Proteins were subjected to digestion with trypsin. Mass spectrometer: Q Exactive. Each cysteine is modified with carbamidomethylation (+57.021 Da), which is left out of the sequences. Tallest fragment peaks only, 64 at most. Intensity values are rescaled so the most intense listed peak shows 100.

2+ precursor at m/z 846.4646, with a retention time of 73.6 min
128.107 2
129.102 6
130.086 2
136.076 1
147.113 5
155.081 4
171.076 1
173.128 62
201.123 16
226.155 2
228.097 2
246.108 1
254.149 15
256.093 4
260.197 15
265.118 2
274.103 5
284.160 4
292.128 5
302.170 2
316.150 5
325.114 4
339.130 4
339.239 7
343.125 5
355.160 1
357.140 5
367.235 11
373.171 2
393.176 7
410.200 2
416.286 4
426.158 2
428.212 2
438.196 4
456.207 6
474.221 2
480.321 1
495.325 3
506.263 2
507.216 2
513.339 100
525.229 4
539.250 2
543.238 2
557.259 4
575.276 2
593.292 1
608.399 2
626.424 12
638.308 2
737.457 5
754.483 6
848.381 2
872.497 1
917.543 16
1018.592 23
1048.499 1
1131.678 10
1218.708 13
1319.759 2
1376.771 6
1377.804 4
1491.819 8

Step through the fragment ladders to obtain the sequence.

The precursor's neutral mass is 1690.915 Da, given m/z 846.4646 and charge 2+.

y ladder from the C-terminus, baseline water + proton = 19.018:
y1 147.113: +128.095 = K
y2 260.197: +113.084 = L/I
y(n) 416.286: +156.089 = possibly R, or G + V
y(n) 513.339: +97.053 = P
y(n) 626.424: +113.085 = L/I
y(n) 754.483: +128.059 = Q
y(n) 917.543: +163.060 = Y
y(n) 1018.592: +101.049 = T
y(n) 1131.678: +113.086 = L/I
y(n) 1218.708: +87.030 = S
y(n) 1319.759: +101.051 = T
y(n) 1376.771: +57.012 = G
Whole peptide (MH+) minus the last y ion: 315.15 = an unassigned stretch

b-ion ladder, read starting at the N-terminus, from a single proton (1.007):
b2 201.123: +200.116 = possibly L/I + S, or T + V
b3 316.150: +115.027 = D
b4 373.171: +57.021 = G
b5 474.221: +101.050 = T

These steps get as far as <gap 200.116>DGTSLTYQLP<gap 156.089>LK, leaving the gaps open. L is written for L/I.

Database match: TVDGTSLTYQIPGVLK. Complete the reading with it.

TV accounts for the 200.116 gap (calc. 200.116).
GV accounts for the 156.089 gap (calc. 156.090).
The peptide's calculated mass is 1690.914 Da.

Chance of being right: 99%
Fragment matches: 129.102 y1-H2O | 130.086 y1-NH3 | 136.076 Imm-Y | 147.113 y1 | 155.081 int(PG) | 173.128 a2 | 201.123 b2 | 228.097 int(GTS-H2O) | 246.108 int(GTS) | 254.149 int(PGV) | 256.093 int(DGT-H2O) | 260.197 y2 | 265.118 int(TY) | 274.103 int(DGT) | 284.160 int(TSL-H2O) | 292.128 int(YQ) | 302.170 int(TSL) | 316.150 b3 | 355.160 b4-H2O | 367.235 int(IPGV) | 373.171 b4 | 393.176 int(TYQ) | 416.286 y4 | 456.207 b5-H2O | 474.221 b5 | 506.263 int(LTYQ) | 513.339 y5 | 543.238 b6-H2O | 626.424 y6 | 737.457 y7-NH3 | 754.483 y7 | 917.543 y8 | 1018.592 y9 | 1048.499 b10-H2O | 1131.678 y10 | 1218.708 y11 | 1319.759 y12 | 1376.771 y13